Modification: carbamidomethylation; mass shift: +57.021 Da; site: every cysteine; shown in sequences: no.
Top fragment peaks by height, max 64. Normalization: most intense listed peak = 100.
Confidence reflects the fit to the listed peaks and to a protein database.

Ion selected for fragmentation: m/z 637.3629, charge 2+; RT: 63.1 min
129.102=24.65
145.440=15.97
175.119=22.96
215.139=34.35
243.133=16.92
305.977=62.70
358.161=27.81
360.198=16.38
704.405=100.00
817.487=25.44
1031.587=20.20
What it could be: {"LEDVLPLAFTR": "very strong, 99%"}
Mods: none
Formula: C59H96N14O17
Share of listed intensity explained: 67%
Bond coverage: 5 of 10
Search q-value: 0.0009
Protein's organism: Homo sapiens
Observed mass: 1272.711 Da
Matched peaks: 175.119 is y1, 215.139 is a2, 243.133 is b2, 358.161 is b3, 704.405 is y6, 817.487 is y7, 1031.587 is y9

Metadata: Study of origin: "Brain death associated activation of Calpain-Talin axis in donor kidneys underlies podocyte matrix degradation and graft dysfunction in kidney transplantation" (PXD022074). Sample from Homo sapiens. Sample details: run type: fraction series; material: kidney cortex biopsy, pooled; fraction: gel slice 10. The peptides result from digestion with trypsin. Recorded on Q Exactive HF.